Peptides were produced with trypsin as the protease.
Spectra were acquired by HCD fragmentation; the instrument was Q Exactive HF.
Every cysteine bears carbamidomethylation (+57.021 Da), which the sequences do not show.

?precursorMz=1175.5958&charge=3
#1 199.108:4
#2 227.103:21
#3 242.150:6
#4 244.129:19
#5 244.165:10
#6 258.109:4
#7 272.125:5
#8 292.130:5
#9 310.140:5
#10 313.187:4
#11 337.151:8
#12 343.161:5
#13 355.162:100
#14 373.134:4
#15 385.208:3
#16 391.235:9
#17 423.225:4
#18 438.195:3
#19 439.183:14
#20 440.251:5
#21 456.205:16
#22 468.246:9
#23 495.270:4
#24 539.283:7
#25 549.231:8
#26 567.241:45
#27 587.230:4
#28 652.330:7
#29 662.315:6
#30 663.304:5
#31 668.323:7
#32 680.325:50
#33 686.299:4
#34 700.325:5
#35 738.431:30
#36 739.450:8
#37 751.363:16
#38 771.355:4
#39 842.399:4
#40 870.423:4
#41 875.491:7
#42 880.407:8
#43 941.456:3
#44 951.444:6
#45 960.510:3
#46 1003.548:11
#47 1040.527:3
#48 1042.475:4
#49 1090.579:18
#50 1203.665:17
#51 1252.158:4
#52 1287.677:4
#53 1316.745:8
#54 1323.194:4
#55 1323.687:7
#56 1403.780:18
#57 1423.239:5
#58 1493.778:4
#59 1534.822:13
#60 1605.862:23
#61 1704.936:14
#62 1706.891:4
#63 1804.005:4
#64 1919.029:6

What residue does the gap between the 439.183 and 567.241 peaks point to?
Difference 128.058, in line with glutamine (Q) (residue mass 128.059).

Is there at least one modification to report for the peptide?
Yes; cyclisation to pyroglutamate on the N-terminus.

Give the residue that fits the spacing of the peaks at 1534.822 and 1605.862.
The gap is 71.040, which matches alanine (A), residue mass 71.037.

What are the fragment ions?
y2 244.165, y3 391.235, y6 738.431, y7 875.491, y9 1003.548, y10 1090.579, y11 1203.665, y12 1316.745, y13 1403.780, y14 1534.822, y15 1605.862, y16 1704.936, y17 1804.005, y18 1919.029, y23^2 1252.158, y24^2 1287.677, y25^2 1323.194, y27^2 1423.239, b3 310.140, b4 439.183, b5 567.241, b6 680.325, b7 751.363, b8 880.407, b9 951.444, b3-18 292.130, b5-18 549.231, b6-18 662.315, b6-17 663.304, a6 652.330, int. TP 199.108, int. PE 227.103, int. QI 242.150, int. EQ 258.109, int. AEA 272.125, int. QIA 313.187, int. PEQ-18 337.151, int. AEAA 343.161, int. PEQ 355.162, int. QED 373.134, int. IAEA 385.208, int. PEQI 468.246, int. PHLF 495.270, int. PEQIA 539.283, int. PEQIAE 668.323, y25^2 M+1 1323.687

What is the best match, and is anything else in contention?
#1 (pyro)-QTPEQIAEAALQEDVDVVAMSILSGAHPHLFPK, 99%

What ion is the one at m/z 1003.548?
m/z 1003.548 corresponds to y9, i.e. the last 9 residues (GAHPHLFPK), charge 1+.

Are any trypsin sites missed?
None present.

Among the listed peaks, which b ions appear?
b3, b4, b5, b6, b7, b8 and b9.

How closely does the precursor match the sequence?
Theoretical m/z 1175.5958; mass error 0.0 ppm.